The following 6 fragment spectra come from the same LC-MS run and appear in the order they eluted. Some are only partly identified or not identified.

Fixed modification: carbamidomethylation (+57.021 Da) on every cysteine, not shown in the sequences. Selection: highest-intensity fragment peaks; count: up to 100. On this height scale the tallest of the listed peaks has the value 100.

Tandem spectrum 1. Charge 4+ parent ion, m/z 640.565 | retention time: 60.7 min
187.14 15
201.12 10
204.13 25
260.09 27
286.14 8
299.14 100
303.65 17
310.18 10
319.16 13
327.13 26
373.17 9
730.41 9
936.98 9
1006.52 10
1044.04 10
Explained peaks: a2 at 299.14, b2 at 327.13, y2 at 204.13, y3 at 319.16, internal KED at 373.17, y7 at 730.41, internal IN[+0.9840]G at 286.14
Peptide call: YYYYKEDGTLQKNYALNIN[+0.9840]GK, probability 60%
Precursor neutral mass: 2558.231 Da

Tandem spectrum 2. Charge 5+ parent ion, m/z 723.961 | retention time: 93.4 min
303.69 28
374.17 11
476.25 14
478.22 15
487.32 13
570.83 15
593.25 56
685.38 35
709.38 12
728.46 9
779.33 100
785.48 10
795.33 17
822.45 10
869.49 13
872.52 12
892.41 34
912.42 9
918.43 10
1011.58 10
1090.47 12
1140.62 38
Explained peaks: y12 at 1140.62, y4 at 487.32, y9 at 872.52, internal STNA at 374.17, y8 at 785.48, y7 at 728.46
Peptide call: TVTSQNEN[+0.9840]GETISTNAIQTDAAINPGNSGGALINIK with an M+1 precursor, probability 35% or TVTSQNENGETISTN[+0.9840]AIQTDAAINPGNSGGALINIK with an M+1 precursor, probability 5% or TVTSQN[+0.9840]ENGETISTNAIQTDAAINPGNSGGALINIK with an M+1 precursor, probability 5% or TVTSQNENGETISTNAIQTDAAIN[+0.9840]PGNSGGALINIK with an M+1 precursor, probability 5%
Precursor neutral mass: 3614.769 Da (M+1 peak)

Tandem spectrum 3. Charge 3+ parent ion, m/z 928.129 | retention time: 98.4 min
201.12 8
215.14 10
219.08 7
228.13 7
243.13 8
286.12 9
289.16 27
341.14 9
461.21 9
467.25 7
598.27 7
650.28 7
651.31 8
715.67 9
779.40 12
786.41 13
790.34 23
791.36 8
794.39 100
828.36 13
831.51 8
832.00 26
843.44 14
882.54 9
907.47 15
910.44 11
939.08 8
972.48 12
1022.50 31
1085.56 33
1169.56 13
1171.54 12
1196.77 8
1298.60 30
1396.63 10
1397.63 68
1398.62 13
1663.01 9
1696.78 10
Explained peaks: y7 at 794.39, b10 at 1085.56, y9 at 1022.50, y11 at 1298.60, y2 at 289.16, y8 at 907.47, y10 at 1169.56, b7 at 786.41, b9 at 972.48, a2 at 215.14, y15 at 1696.78, y4 at 461.21, internal PGM at 286.12, b2 at 243.13, y5 at 598.27
Peptide call: ELAACKIDAIPGMIEFDIPVHGDNR with an M+1 precursor, probability 99%
Precursor neutral mass: 2781.365 Da (M+1 peak); Residues the ladder does not order: E1-L2, A3-I7, D8-A9, P11-I14, P19-V20, G22-D23, N24-R25

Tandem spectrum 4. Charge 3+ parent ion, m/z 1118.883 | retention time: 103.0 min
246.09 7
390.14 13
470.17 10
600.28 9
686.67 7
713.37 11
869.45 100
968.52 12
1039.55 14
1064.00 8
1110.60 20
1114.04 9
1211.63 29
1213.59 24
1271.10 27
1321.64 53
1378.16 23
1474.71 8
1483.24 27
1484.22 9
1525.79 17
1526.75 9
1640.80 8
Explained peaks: y7 at 869.45, y24^2+ at 1321.64, y11 at 1211.63, y27^2+ at 1483.24, y23^2+ at 1271.10, y22^2+ at 1213.59, y25^2+ at 1378.16, y10 at 1110.60, y14 at 1525.79, y9 at 1039.55, b4 at 390.14, y8 at 968.52, b7 at 713.37, b5-17 at 470.17, b21-18^2+ at 1114.04, b6 at 600.28, y27-17^2+ at 1474.71, y19^2+ at 1064.00, y15 at 1640.80, internal MN at 246.09
Peptide call: SGMNPLITN[+0.9840]SLVNRTDDNAETAAVPSYSFIR, probability 60% or SGMNPLITNSLVNRTDDN[+0.9840]AETAAVPSYSFIR, probability 15% or SGMNPLITNSLVN[+0.9840]RTDDNAETAAVPSYSFIR, probability 10%
These differ only in where the modification sits.
Precursor neutral mass: 3353.627 Da

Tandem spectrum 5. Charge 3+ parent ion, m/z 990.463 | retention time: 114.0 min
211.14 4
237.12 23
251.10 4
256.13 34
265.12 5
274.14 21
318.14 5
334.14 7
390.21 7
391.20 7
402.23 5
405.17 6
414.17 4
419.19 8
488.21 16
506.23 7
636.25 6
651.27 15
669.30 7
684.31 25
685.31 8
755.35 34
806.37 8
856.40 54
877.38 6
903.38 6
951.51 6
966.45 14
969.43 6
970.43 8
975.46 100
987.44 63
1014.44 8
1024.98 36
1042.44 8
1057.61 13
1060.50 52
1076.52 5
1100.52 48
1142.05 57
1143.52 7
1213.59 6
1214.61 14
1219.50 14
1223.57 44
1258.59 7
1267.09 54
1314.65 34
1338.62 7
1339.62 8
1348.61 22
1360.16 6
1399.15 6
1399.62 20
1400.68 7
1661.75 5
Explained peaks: y18^2+ at 975.46, y8 at 987.44, y21^2+ at 1142.05, y23^2+ at 1267.09, y7 at 856.40, y20^2+ at 1060.50, y9 at 1100.52, y22^2+ at 1223.57, y19^2+ at 1024.98, b3-18 at 256.13, y6 at 755.35, y11 at 1314.65, y5 at 684.31, internal TY-28 at 237.12, y24^2+ at 1348.61, b3 at 274.14, y18-18^2+ at 966.45, b4-18 at 419.19, y8-17 at 970.43, y24-18^2+ at 1339.62, y3 at 390.21, b5-18 at 506.23, y23-17^2+ at 1258.59, b6-18 at 669.30, y25^2+ at 1399.15, y16^2+ at 877.38, y10 at 1213.59, b8-18 at 903.38, y8-18 at 969.43, internal TY at 265.12, internal YSY at 414.17, internal YS at 251.10
Peptide call: TATYSYYAVPVAGSSDTLLMTAYMTNR with a sodium ion in place of a proton (+21.982 Da) (unlocalised), probability 90%
Organism: Streptococcus mutans; Precursor neutral mass: 2968.367 Da

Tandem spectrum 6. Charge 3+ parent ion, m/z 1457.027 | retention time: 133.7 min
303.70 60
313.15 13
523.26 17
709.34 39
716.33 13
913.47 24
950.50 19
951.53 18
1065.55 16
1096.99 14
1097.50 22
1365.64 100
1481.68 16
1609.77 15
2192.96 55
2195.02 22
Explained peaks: y11 at 1365.64, y18 at 2192.96, y5 at 709.34, y18^2+ 13C at 1097.50, y7 at 950.50, y4 at 523.26, y8 at 1065.55, y18^2+ at 1096.99, internal PNT at 313.15
Peptide call: SATNFEITVSNVPNTISGIMVPVWSDQN[+0.9840]GQDDIKWYNAR with an M+1 precursor, probability 60%
Precursor neutral mass: 4368.059 Da (M+1 peak)

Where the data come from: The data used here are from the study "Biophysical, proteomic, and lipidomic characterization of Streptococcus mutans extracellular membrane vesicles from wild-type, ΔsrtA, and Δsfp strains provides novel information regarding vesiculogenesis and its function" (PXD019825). The biological source of the sample is Streptococcus mutans serotype C. Recorded for this sample: material: cytoplasmic membrane; medium: Terleckyj defined medium; genotype: sfp deletion. The peptides come from proteins digested with trypsin. Spectrometer: Q Exactive HF.